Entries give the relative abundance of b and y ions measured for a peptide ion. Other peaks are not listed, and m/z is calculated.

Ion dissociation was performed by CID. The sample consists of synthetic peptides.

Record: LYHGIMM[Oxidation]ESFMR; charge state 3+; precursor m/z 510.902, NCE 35
175.1190 8 y1
227.1176 6 y3^2
270.6336 3 y4^2
277.1547 11 b2
292.6632 3 b5^2
306.1594 14 y2
335.1549 3 y5^2
358.1834 8 b6^2
408.6726 36 y6^2
414.2136 14 b3
431.7011 31 b7^2
453.2278 64 y3
471.2350 6 b4
474.1928 64 y7^2
496.2224 81 b8^2
530.7349 14 y8^2
540.2599 100 y4
559.2456 6 y9^2
584.3191 28 b5
613.2726 11 b10^2
627.7750 11 y10^2
669.3025 72 y5
709.3067 8 y11^2
715.3596 33 b6
816.3379 11 y6
862.3950 8 b7
991.4376 3 b8

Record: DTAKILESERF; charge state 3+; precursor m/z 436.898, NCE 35
166.0863 3 y1
217.0819 15 b2
269.6346 13 y4^2
288.1190 1 b3
322.1874 6 y2
334.1559 4 y5^2
386.2160 11 b7^2
390.6980 3 y6^2
416.2140 8 b4
451.2299 5 y3
511.2875 11 y8^2
529.2980 5 b5
538.2620 51 y4
546.8060 100 y9^2
572.3038 4 b10^2
597.3299 2 y10^2
642.3821 6 b6
667.3046 8 y5
771.4247 3 b7

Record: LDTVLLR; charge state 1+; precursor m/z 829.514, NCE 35
401.2871 1 y3
429.2344 2 b4
500.3555 1 y4
542.3184 2 b5
601.4032 100 y5
655.4025 1 b6

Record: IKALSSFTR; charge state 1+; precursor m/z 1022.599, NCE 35
313.2234 6 b3
423.2350 19 y3
426.3075 14 b4
510.2671 36 y4
513.3395 25 b5
597.2991 28 y5
600.3715 15 b6
710.3832 27 y6
747.4399 67 b7
781.4203 52 y7
848.4876 100 b8
909.5153 22 y8

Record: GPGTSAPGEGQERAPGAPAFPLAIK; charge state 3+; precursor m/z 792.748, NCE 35
471.2198 3 b6
541.3708 3 y5
648.3024 1 b14^2
654.8929 2 y13^2
719.4142 2 y14^2
754.3366 1 b9
760.8580 4 b17^2
811.9543 7 y16^2
856.5291 4 y8
876.4756 2 y17^2
904.9863 3 y18^2
918.4372 3 b20^2
953.5127 100 y19^2
989.0312 20 y20^2
1023.5056 2 b22^2
1032.5472 26 y21^2
1059.0242 2 b23^2
1081.6405 4 y11
1083.0712 4 y22^2
1111.5818 7 y23^2
1115.5662 2 b24^2

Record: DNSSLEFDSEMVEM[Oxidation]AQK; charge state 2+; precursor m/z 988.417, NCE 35
346.2085 13 y3
491.2226 3 y8^2
493.2439 25 y4
517.2253 16 b5
534.7386 6 y9^2
592.2521 6 y10^2
622.2865 78 y5
646.2679 31 b6
665.7863 1 y11^2
721.3549 57 y6
730.3076 10 y12^2
786.8497 10 y13^2
793.3363 16 b7
830.3657 22 y14^2
852.3954 66 y7
873.8817 39 y15^2
908.3632 34 b8
930.9031 21 y16^2
981.4380 3 y8
1068.4700 58 y9
1124.4379 22 b10
1183.4969 100 y10
1255.4783 25 b11
1330.5653 100 y11
1354.5468 57 b12
1459.6079 78 y12
1483.5894 24 b13
1572.6920 10 y13
1630.6248 27 b14
1659.7240 9 y14
1701.6619 10 b15
1829.7205 34 b16

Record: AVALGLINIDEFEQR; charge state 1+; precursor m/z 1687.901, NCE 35
579.2885 21 y4
638.4236 3 b7
708.3311 100 y5
752.4665 3 b8
823.3581 6 y6
865.5505 3 b9
936.4421 4 y7
1050.4851 6 y8
1163.5691 5 y9
1256.6885 2 b12
1276.6532 2 y10
1333.6747 5 y11
1446.7587 1 y12

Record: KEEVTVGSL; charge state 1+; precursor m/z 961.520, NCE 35
375.2238 1 y4
387.1874 4 b3
476.2715 3 y5
486.2558 24 b4
575.3399 3 y6
587.3035 17 b5
686.3719 100 b6
704.3825 6 y7
743.3934 29 b7
830.4254 90 b8
833.4251 5 y8